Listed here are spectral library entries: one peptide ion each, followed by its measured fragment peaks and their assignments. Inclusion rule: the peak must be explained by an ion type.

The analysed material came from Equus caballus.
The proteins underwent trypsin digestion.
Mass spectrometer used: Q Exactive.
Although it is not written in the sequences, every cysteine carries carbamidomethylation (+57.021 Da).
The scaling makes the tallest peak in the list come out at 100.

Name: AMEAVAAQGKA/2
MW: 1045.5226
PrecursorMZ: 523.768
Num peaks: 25
101.072 19 Q immonium
102.055 13 E immonium
104.053 12 M immonium
143.082 11 int. AA
171.113 12 int. AV
175.090 100 a2
186.124 22 int. GK
200.103 6 int. AQ
201.087 16 int. EA
201.123 9 y2-NH3
203.085 40 b2
218.150 13 y2
242.150 5 int. AVA
261.090 5 int. ME
275.172 21 y3
332.128 22 b3
385.221 9 y4-H2O
386.203 12 y4-NH3
403.164 9 b4
403.231 10 y4
474.267 11 y5
545.306 24 y6
644.371 12 y7
715.410 18 y8
844.452 11 y9
P(correct): 0.99